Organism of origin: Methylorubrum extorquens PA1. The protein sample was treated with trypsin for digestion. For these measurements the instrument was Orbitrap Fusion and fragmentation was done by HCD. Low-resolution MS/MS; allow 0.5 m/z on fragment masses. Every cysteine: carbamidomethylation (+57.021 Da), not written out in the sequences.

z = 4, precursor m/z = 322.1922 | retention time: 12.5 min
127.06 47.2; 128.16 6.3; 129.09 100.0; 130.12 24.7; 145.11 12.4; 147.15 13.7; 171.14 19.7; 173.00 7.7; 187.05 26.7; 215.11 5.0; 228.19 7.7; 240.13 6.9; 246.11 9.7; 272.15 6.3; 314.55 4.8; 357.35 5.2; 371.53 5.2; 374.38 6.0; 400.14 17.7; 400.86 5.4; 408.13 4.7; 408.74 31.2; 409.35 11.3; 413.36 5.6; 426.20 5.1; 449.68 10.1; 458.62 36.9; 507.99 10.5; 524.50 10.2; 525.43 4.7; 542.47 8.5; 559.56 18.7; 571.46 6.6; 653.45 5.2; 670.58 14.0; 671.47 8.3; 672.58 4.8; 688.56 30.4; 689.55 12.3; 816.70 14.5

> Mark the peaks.
  147.15 y1 +K
  246.11 y2 +V
  374.38 y3 +K
  559.56 y5 +GQ
  688.56 y6 +E
  816.70 y7 +K
  408.74 y7^2+
  458.62 y8^2+ +V
  507.99 y9^2+ +V
  272.15 b3 +VGD
  357.35 y3-NH3
  542.47 y5-NH3
  129.09 a2 or y1-H2O
  689.55 y6 isotope

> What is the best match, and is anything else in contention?
VGDVVKEGQKVK (99%)

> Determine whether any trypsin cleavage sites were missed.
2 in total, after K6 and K10.